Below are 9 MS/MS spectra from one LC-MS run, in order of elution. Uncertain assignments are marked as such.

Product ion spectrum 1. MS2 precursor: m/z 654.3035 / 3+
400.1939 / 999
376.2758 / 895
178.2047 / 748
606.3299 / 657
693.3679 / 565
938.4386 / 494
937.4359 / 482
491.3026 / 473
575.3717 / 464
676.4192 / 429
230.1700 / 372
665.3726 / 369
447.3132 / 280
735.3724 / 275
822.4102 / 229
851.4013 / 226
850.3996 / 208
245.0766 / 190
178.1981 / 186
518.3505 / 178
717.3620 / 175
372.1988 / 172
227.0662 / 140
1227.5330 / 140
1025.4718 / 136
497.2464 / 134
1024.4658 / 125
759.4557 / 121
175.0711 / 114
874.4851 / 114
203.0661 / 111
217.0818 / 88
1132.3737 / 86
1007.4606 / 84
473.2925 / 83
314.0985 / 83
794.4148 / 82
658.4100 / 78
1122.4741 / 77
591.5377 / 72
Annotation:
mz,ion
376.2758,y1 +K(tmt)
491.3026,y2 +D
606.3299,y3 +D
735.3724,y4 +E
850.3996,y5 +D
400.1939,b3 +REN
497.2464,b4 +P
693.3679,b6 +PV
822.4102,b7 +E
937.4359,b8 +D
1024.4658,b9 +S
473.2925,y2-H2O
717.3620,y4-H2O
372.1988,a3
665.3726,a6
794.4148,a7
175.0711,int. SS
203.0661,int. DS
217.0818,int. ED-CO
227.0662,int. ED-H2O
245.0766,int. ED
230.1700,tag ion
851.4013,y5 isotope
938.4386,b8 isotope
1025.4718,b9 isotope
Interpretation: RENPPVEDSSDEDDK(tmt)
Conf.: high, 99%

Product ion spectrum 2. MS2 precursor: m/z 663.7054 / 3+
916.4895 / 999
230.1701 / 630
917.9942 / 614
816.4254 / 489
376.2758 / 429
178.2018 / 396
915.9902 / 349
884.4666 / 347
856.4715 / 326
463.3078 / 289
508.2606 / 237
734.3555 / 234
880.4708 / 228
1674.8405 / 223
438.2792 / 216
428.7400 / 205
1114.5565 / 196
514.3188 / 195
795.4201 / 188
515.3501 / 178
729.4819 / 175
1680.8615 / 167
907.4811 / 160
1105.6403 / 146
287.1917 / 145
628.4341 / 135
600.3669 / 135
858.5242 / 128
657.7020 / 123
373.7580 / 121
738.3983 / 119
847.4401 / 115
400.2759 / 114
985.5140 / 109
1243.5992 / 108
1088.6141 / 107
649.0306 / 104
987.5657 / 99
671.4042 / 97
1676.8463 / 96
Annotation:
mz,ion
376.2758,y1 +K(tmt)
373.7580,y4^2 +TLR
438.2792,y5^2 +E
1105.6403,y7 +TE
738.3983,y11^2
795.4201,y12^2 +N
287.1917,b1 +(tmt)-G
400.2759,b2 +L
514.3188,b3 +N
884.4666,b7
985.5140,b8 +T
1114.5565,b9 +E
1243.5992,b10 +E
515.3501,y2-NH3
628.4341,y3-NH3
729.4819,y4-NH3
858.5242,y5-NH3
987.5657,y6-NH3
1088.6141,y7-NH3
856.4715,a7
657.7020,precursor-H2O^3
230.1701,tag ion
Interpretation: (tmt)-GLNSD(-h2o)SVTEETLRK(tmt)
Conf.: medium, 70%
Close rivals: (tmt)-GLNS(-h2o)DSVTEETLRK(tmt) - very low, 10%; (tmt)-GLNSDS(-h2o)VTEETLRK(tmt) - very low, 10%

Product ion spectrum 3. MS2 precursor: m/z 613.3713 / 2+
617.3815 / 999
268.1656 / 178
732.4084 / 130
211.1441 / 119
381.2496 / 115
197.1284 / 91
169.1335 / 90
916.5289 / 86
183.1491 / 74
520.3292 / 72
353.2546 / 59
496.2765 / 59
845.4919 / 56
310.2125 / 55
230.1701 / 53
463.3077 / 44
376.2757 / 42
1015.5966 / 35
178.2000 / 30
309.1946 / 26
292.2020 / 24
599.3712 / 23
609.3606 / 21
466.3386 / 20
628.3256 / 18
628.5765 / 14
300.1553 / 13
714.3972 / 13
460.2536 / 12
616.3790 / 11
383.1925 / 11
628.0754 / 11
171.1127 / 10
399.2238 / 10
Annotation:
mz,ion
376.2757,y1 +K(tmt)
463.3077,y2 +S
520.3292,y3 +G
617.3815,y4 +P
732.4084,y5 +D
845.4919,y6 +L
916.5289,y7 +A
1015.5966,y8 +V
211.1441,b2 +LP
310.2125,b3 +V
381.2496,b4 +A
609.3606,b6 +LD
599.3712,y4-H2O
714.3972,y5-H2O
292.2020,b3-H2O
183.1491,a2
353.2546,a4
169.1335,int. PV-CO
171.1127,int. VA
197.1284,int. PV
268.1656,int. PVA
300.1553,int. ALD
383.1925,int. LDPG
399.2238,int. VALD
496.2765,int. PVALD
230.1701,tag ion
Interpretation: LPVALDPGSK(tmt)
Conf.: high, 99%

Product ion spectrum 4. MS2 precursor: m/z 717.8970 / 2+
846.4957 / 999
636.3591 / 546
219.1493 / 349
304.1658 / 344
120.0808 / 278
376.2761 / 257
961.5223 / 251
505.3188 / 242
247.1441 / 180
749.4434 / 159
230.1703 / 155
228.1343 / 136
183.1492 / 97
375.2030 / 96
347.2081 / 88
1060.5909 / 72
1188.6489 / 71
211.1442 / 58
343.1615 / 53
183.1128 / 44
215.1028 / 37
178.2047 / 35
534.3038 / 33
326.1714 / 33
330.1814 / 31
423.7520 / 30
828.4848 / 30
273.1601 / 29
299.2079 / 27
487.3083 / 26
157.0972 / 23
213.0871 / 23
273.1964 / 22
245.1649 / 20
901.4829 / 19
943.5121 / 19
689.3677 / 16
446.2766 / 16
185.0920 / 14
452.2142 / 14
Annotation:
mz,ion
376.2761,y1 +K(tmt)
505.3188,y2 +E
636.3591,y3 +M
749.4434,y4 +I
846.4957,y5 +P
423.7520,y5^2
961.5223,y6 +D
1060.5909,y7 +V
1188.6489,y9 +GA
247.1441,b2 +FV
304.1658,b3 +G
375.2030,b4 +A
487.3083,y2-H2O
828.4848,y5-H2O
943.5121,y6-H2O
219.1493,a2
347.2081,a4
157.0972,int. VG
183.1492,int. PI-CO
185.0920,int. DP-CO
211.1442,int. PI
213.0871,int. DP
215.1028,int. VD
228.1343,int. VGA
326.1714,int. DPI
343.1615,int. GAVD
120.0808,Imm-F
230.1703,tag ion
Interpretation: FVGAVDPIMEK(tmt)
Conf.: high, 99%

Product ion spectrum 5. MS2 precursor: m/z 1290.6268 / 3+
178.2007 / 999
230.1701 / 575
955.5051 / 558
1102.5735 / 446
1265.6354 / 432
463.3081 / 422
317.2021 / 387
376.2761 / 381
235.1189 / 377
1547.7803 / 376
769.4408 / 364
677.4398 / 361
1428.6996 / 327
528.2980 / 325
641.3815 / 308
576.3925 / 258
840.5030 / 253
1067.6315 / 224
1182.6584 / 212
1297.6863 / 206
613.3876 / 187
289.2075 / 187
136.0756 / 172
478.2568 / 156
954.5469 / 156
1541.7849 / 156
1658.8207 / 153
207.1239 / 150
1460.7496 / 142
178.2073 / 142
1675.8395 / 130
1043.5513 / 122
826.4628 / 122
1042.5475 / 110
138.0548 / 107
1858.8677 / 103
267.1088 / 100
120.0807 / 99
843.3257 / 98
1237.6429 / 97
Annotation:
mz,ion
376.2761,y1 +K(tmt)
463.3081,y2 +S
576.3925,y3 +L
677.4398,y4 +T
840.5030,y5 +Y
954.5469,y6 +N
1067.6315,y7 +L
1182.6584,y8 +D
1297.6863,y9 +D
1460.7496,y10 +Y
1547.7803,y11 +S
1675.8395,y12 +Q
317.2021,b1 +(tmt)-S
528.2980,b3 +PN
641.3815,b4 +I
769.4408,b5 +Q
826.4628,b6 +G
955.5051,b7 +E
1102.5735,b8 +F
1265.6354,b9 +Y
1428.6996,b10 +Y
1541.7849,b11 +I
1858.8677,b14 +SDD
1658.8207,y12-NH3
289.2075,a1
613.3876,a4
1237.6429,a9
207.1239,int. PH-CO
235.1189,int. PH
120.0807,Imm-F
136.0756,Imm-Y
230.1701,tag ion
Interpretation: (tmt)-SPNIQGEFYYISDDTPHQSYDDLNYTLSK(tmt) picked at isotope +1
Conf.: high, 99%

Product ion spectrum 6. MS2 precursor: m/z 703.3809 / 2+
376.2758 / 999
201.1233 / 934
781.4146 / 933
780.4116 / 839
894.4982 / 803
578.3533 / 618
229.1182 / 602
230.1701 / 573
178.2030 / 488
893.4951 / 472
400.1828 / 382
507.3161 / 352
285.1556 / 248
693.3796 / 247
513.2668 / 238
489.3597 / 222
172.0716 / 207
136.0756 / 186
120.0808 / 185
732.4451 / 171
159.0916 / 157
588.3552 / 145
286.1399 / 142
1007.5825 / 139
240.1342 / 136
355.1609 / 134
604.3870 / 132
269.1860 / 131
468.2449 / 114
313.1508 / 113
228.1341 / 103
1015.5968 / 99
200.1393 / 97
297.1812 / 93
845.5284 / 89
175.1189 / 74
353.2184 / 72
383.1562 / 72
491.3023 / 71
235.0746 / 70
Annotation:
mz,ion
376.2758,y1 +K(tmt)
507.3161,y2 +M
578.3533,y3 +A
693.3796,y4 +D
780.4116,y5 +S
893.4951,y6 +I
229.1182,b2 +DI
286.1399,b3 +G
400.1828,b4 +N
513.2668,b5 +I
383.1562,b4-NH3
201.1233,a2
172.0716,int. GN
200.1393,int. NI-CO
228.1341,int. NI
285.1556,int. IGN
230.1701,tag ion
Interpretation: DIGNIISDAMK(tmt)
Conf.: high, 99%

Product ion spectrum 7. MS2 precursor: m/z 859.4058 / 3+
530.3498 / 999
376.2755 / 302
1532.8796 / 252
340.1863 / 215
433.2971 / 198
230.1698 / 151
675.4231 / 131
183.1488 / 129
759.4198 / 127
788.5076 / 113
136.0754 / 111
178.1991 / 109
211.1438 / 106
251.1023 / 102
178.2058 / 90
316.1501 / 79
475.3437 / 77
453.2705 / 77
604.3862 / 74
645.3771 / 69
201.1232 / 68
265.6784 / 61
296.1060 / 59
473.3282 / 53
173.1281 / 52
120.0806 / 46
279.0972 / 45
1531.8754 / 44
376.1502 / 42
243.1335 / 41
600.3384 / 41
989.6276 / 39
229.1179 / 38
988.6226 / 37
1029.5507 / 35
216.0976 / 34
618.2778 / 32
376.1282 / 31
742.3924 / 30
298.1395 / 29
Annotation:
mz,ion
376.2755,y1 +K(tmt)
433.2971,y2 +G
530.3498,y3 +P
265.6784,y3^2
645.3771,y4 +D
759.4198,y5 +N
1029.5507,y8 +GNV
279.0972,b2 +DY
376.1502,b3 +P
618.2778,b5 +LE
742.3924,y5-NH3
251.1023,a2
183.1488,int. PL-CO
211.1438,int. PL
216.0976,int. SQ
243.1335,int. LE
340.1863,int. PLE
376.1282,int. SQC(cam)
453.2705,int. PLEL
600.3384,int. PLELF
120.0806,Imm-F
136.0754,Imm-Y
230.1698,tag ion
Interpretation: DYPLELFMSQC(cam)YGNVNDPGK(tmt)
Conf.: fairly high, 90%

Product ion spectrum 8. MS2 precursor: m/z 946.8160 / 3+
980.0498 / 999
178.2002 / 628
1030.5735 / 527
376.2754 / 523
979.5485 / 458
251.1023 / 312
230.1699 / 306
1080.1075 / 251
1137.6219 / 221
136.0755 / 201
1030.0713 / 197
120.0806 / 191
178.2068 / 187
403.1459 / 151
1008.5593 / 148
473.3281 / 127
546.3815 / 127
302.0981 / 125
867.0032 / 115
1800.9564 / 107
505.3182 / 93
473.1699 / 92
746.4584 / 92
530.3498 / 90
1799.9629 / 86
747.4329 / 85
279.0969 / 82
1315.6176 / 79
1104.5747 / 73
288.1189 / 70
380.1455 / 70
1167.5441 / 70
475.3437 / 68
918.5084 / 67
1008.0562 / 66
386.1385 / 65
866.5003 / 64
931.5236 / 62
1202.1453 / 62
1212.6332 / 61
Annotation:
mz,ion
376.2754,y1 +K(tmt)
475.3437,y2 +V
546.3815,y3 +A
746.4584,y5 +AE
918.5084,y7 +GD
866.5003,y14^2
979.5485,y16^2 +PE
1030.0713,y17^2 +T
279.0969,b2 +DY
380.1455,b3 +T
251.1023,a2
288.1189,int. TGE
302.0981,int. GED
403.1459,int. TGED
120.0806,Imm-F
136.0755,Imm-Y
230.1699,tag ion
867.0032,y14^2 isotope
980.0498,y16^2 isotope
Interpretation: DYTGEDVTPENFLAVLRGDAEAVK(tmt)
Conf.: fairly high, 90%

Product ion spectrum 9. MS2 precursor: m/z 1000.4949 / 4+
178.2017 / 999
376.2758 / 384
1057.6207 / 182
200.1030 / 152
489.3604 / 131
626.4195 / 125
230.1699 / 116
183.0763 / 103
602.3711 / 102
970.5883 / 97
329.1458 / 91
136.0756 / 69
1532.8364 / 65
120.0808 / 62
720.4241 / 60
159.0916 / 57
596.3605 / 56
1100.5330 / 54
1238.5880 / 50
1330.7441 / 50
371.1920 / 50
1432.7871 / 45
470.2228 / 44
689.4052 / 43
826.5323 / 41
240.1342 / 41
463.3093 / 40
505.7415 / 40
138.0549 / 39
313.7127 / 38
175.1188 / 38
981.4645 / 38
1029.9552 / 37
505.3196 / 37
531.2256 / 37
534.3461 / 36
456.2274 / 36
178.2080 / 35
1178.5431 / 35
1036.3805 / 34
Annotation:
mz,ion
376.2758,y1 +K(tmt)
489.3604,y2 +I
626.4195,y3 +H
313.7127,y3^2
826.5323,y5 +SL
970.5883,y7 +GS
1057.6207,y8 +S
1330.7441,y10 +C(cam)I
1532.8364,y12 +TT
200.1030,b2 +AQ
329.1458,b3 +E
183.0763,b2-NH3
371.1920,int. QEL
120.0808,Imm-F
136.0756,Imm-Y
230.1699,tag ion
Interpretation: AQELSYTSATTTDQHGLAEFSIDTTC(cam)ISGSSLHIK(tmt)
Conf.: fairly high, 90%

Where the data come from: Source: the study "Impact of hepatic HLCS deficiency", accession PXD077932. Sample source (organism): Mus musculus. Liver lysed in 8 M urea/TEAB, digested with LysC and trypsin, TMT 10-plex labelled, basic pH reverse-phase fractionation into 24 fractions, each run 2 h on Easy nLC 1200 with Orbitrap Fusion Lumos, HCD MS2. Recorded for this sample: run type: fraction series; material: liver; genotype: Hlcs floxed; time: 24 h fasted; tmt mix: eGFP-injected control and iCre-injected Hlcs liver knockout; fraction: 13. Protein digestion was performed with trypsin. Data were collected with HCD fragmentation on Orbitrap Fusion Lumos.